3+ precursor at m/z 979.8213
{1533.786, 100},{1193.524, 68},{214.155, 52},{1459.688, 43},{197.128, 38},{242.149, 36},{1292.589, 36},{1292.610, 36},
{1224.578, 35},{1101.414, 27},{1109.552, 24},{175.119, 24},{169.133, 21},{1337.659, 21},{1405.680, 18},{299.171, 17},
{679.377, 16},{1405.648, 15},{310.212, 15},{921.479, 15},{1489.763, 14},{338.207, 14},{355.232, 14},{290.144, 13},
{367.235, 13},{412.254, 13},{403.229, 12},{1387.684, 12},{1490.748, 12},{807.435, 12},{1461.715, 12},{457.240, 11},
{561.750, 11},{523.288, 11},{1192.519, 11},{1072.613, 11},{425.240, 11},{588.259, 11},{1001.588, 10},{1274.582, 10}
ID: QILGQLDGGSVAVLPVIDSTNQYLLDR + an iron(III) ion in place of three protons (+52.911 Da) (site open) (90%)
Protein: Bifunctional ligase/repressor BirA (birA, P06709) | Protein's organism: Escherichia coli | Precursor neutral mass: 2936.442 Da
Assigned peaks: 1533.786 (y13); 214.155 (a2); 197.128 (PV internal); 242.149 (b2); 1224.578 (y10); 1109.552 (y9); 175.119 (y1); 169.133 (PV-28 internal); 1337.659 (y11); 299.171 (LGQ internal); 679.377 (y5); 310.212 (VLP internal); 921.479 (y7); 338.207 (b3-17); 355.232 (b3); 290.144 (y2); 412.254 (b4); 403.229 (y3); 807.435 (y6); 523.288 (b5-17); 1192.519 (b12); 425.240 (PVID internal)

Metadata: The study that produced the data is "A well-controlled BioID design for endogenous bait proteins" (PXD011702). Sample from Homo sapiens. The sample: strain: HCT116; material: cells; treatment: doxorubicin and biotin; dose: doxorubicin 1 µM; biotin 50 µM; time: 24 h; medium: McCoy's 5A with dialyzed FBS; extract: streptavidin enrichment of biotinylated proteins. Proteins were proteolysed with trypsin. Source instrument: Q Exactive. The software merged each recognised isotope cluster into one peak at charge 1.